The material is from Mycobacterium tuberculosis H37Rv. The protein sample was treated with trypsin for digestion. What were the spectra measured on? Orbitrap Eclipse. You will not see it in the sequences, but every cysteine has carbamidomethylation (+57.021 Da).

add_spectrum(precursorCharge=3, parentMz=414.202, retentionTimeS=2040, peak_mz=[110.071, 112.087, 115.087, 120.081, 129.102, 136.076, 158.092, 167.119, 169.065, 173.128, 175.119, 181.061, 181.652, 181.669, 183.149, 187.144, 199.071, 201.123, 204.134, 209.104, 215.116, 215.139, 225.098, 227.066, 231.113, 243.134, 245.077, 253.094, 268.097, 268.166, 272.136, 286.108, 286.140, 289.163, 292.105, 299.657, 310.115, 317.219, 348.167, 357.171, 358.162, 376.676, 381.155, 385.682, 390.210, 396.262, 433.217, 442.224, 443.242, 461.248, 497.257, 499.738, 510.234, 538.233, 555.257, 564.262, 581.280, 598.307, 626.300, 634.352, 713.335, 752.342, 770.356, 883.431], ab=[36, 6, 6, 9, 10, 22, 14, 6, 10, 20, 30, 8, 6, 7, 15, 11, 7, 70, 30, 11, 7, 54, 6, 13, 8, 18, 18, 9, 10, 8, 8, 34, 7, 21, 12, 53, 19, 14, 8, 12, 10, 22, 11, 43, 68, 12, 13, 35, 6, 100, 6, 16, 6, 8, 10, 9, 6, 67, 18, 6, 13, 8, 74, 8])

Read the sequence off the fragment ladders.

Precursor record: m/z 414.202 | charge 3+ | neutral mass 1239.584 Da.

The y ions, taken from the C-terminus, build up from water plus a proton (19.018):
y1 175.119: +156.101 = R
y 289.163: +114.044 = a mass that would fit N, or G + G
y 390.210: +101.047 = T
y 461.248: +71.038 = A
y 598.307: +137.059 = H
y 713.335: +115.028 = D
y 770.356: +57.021 = G
Last y ion to MH+: 470.24 = a gap, left open

Stepping through the b ions from the N-terminus, beginning from a proton (1.007):
b2 243.134: +242.127 = a gap that could be E + L/I, or K + N
b3 358.162: +115.028 = D

The complement of y 770.356 lies 113.08 from b 358.162: L/I

What the steps support is [242.127]DLGDHAT[114.044]R; they leave the rest open. L = Leu or Ile.

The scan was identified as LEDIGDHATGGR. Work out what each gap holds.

The gap of 242.127 is LE, calculated 242.127.
The gap of 114.044 is GG, calculated 114.043.
Whole peptide: calculated 1239.584 Da, measured 1239.584.

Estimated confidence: 99%
Fragment annotation:
175.119 y1
289.163 y3
390.210 y4
461.248 y5
598.307 y6
299.657 y6^2
713.335 y7
357.171 y7^2
770.356 y8
385.682 y8^2
442.224 y9^2
499.738 y10^2
564.262 y11^2
243.134 b2
358.162 b3
158.092 y1-NH3
215.116 y2-NH3
272.136 y3-NH3
581.280 y6-NH3
348.167 y7-H2O^2
752.342 y8-H2O
376.676 y8-H2O^2
433.217 y9-H2O^2
555.257 y11-H2O^2
215.139 a2
209.104 int. HA
225.098 int. DH-CO
227.066 int. ED-H2O
245.077 int. ED
253.094 int. DH
286.140 int. DIG
310.115 int. GDH
381.155 int. GDHA
110.071 imm. H
112.087 imm. R-NH3